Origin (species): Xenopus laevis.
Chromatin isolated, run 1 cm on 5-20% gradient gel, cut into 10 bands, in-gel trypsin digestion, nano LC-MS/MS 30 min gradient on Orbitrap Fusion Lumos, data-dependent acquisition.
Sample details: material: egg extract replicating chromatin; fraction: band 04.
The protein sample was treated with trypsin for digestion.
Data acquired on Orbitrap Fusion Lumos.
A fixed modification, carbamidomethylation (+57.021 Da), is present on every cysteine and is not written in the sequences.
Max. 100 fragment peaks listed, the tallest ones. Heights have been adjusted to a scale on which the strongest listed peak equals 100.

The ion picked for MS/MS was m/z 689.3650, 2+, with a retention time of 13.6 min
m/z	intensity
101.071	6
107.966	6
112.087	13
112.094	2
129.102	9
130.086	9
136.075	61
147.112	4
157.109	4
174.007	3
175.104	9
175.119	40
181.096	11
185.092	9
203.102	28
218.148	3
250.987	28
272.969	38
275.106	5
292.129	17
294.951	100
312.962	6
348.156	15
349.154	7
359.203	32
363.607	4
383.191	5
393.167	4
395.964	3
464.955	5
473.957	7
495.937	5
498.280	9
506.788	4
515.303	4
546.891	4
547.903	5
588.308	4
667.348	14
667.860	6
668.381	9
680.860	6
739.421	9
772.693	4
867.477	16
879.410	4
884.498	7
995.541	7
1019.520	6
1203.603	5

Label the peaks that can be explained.
175.119 (y1); 359.203 (y3); 515.303 (y4); 884.498 (y9); 506.788 (y10^2); 588.308 (y11^2); 203.102 (b2); 1019.520 (b10); 1203.603 (b12); 157.109 (y1-18); 498.280 (y4-17); 668.381 (y6-17); 739.421 (y7-17); 867.477 (y9-17); 995.541 (y10-17); 185.092 (b2-18); 348.156 (b3-18); 175.104 (a2); 680.860 (p-17^2); 292.129 (int(YQ)); 101.071 (imm. Q); 112.087 (imm. R-17); 136.075 (imm. Y)

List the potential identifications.
TTYQGAAAVRPSR - 99%

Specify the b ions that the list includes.
b2, b10 and b12.